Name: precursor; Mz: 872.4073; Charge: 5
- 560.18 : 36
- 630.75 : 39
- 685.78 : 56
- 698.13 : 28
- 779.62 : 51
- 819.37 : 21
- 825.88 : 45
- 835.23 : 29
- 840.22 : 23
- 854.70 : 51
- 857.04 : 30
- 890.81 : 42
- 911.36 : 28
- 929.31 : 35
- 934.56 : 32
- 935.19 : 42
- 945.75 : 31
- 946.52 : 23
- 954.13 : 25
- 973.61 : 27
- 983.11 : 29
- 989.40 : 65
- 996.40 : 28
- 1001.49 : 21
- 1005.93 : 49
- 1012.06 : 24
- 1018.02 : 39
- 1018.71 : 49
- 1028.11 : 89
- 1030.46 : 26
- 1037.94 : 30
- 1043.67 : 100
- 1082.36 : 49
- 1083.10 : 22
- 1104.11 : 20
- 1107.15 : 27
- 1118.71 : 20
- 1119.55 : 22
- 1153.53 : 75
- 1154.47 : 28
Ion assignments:
mz,ion
630.75,y5
890.81,y15^2+
779.62,b6
1005.93,b8
1118.71,b9
560.18,b9^2+
698.13,b11^2+
Candidate: HPYFYAPELLYYANKYNGVFQEC[Carbamidomethyl]C[Carbamidomethyl]Q[Deamidated]AEDKGAC[Carbamidomethyl]LLPK 0.45; HPYFYAPELLYYANKYN[Deamidated]GVFQEC[Carbamidomethyl]C[Carbamidomethyl]QAEDKGAC[Carbamidomethyl]LLPK 0.20; HPYFYAPELLYYAN[Deamidated]KYNGVFQEC[Carbamidomethyl]C[Carbamidomethyl]QAEDKGAC[Carbamidomethyl]LLPK 0.10; HPYFYAPELLYYANKYNGVFQ[Deamidated]EC[Carbamidomethyl]C[Carbamidomethyl]QAEDKGAC[Carbamidomethyl]LLPK 0.05
These differ only in where the modification sits.

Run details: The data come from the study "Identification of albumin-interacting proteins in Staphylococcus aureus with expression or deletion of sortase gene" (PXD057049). In terms of species, the sample is from Staphylococcus aureus. Sample conditions: genotype: wild type; treatment: albumin bait; extract: albumin pull-down. Digestion protease: trypsin. The fragmentation method was CID, and the measurements were made on LTQ Orbitrap Elite. MS2 resolution: low (0.5 m/z tolerance).